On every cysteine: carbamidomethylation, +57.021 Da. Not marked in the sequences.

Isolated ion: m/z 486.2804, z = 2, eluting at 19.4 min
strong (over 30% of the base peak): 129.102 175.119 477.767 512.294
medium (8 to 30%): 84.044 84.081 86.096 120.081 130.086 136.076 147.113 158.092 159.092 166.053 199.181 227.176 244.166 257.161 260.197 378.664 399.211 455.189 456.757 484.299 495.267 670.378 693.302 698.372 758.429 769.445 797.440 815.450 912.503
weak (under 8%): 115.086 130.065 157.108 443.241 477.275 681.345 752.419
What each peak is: 84.044 [Imm-Q-17]; 86.096 [Imm-L/I]; 157.108 [y1-18]; 158.092 [y1-17]; 159.092 [Imm-W]; 175.119 [y1]; 257.161 [y2-17]; 399.211 [b4]; 443.241 [y3-17]; 477.275 [precursor-18^2]; 477.767 [precursor-17^2]; 484.299 [a5]; 495.267 [b5-17]; 512.294 [b5]; 670.378 [a6]; 681.345 [b6-17]; 698.372 [b6]; 758.429 [y6]; 769.445 [a7]; 797.440 [b7]; 815.450 [y7]
ID: RGGQIWVR (99%)
Elemental formula: C43H70N16O10
Cleavages seen: 6 of 7
Precursor neutral mass: 970.546 Da
Residues the ladder does not order: G3-Q4

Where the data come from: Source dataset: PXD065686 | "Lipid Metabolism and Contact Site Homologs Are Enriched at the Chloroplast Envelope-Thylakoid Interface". This sample is of Lathyrus oleraceus origin. Conditions of this sample: material: chloroplast membrane fraction; extract: sucrose gradient membrane fraction, in-gel tryptic digest. Proteolytic enzyme: trypsin. The spectra were recorded on Orbitrap Eclipse.